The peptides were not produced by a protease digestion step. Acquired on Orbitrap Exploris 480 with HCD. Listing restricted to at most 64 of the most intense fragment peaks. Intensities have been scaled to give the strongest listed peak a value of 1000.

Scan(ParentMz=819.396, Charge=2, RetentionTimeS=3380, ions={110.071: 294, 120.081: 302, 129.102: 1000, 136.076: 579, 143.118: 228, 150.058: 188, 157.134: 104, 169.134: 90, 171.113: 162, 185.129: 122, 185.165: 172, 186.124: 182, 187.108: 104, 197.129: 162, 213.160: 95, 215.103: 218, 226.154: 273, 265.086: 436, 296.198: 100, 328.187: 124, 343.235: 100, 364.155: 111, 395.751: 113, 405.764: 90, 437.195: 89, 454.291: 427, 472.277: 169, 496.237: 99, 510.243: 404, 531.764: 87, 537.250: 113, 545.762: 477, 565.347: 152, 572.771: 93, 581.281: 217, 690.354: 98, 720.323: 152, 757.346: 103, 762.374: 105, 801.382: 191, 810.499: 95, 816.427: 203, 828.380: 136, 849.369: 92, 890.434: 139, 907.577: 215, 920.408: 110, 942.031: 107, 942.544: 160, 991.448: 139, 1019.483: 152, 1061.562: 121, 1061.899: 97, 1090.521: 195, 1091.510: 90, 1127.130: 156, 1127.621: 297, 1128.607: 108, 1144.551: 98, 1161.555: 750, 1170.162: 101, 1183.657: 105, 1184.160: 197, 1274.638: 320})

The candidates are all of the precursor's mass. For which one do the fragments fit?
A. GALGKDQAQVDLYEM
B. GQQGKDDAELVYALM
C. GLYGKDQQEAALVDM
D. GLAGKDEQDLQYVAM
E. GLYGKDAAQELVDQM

C, GLYGKDQQEAALVDM. Ion matches (b and y): 1 for A, 1 for B, 13 for C, 2 for D and 2 for E.

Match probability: 0.99
Matched peaks: 136.076: imm. Y, 143.118: a2, 150.058: y1, 171.113: b2, 265.086: y2, 328.187: internal LVD, 364.155: y3, 510.243: b9++, 537.250: b10-NH3++, 545.762: b10++, 572.771: b11-NH3++, 581.281: b11++, 762.374: b7, 890.434: b8, 1019.483: b9, 1090.521: b10, 1161.555: b11, 1274.638: b12